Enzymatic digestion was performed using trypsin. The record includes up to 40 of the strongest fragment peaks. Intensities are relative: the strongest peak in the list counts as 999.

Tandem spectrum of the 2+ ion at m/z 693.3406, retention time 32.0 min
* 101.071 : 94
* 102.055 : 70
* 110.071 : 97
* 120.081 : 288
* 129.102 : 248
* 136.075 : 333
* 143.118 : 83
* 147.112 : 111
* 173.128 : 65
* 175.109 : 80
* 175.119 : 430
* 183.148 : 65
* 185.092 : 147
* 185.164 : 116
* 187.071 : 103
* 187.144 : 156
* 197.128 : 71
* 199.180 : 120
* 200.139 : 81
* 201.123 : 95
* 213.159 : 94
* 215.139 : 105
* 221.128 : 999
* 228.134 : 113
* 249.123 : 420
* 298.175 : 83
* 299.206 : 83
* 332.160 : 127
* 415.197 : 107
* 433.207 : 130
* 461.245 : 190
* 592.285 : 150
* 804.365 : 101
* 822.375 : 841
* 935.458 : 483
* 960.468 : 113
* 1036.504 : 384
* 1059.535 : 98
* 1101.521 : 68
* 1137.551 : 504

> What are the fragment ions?
102.055 is E immonium; 120.081 is F immonium; 175.119 is y1; 187.144 is int. TL-CO; 197.128 is int. TL-H2O; 215.139 is int. TL; 221.128 is a2; 249.123 is b2; 332.160 is b3-H2O; 433.207 is b4-H2O; 461.245 is y4; 592.285 is y5; 804.365 is y7-H2O; 822.375 is y7; 935.458 is y8; 1036.504 is y9; 1137.551 is y10

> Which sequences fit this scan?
{"TFTTLETMTNAR": 0.99}

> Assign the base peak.
Ion: a2. m/z: 221.128. Corresponds to the first 2 residues (TF), charge 1+, minus CO.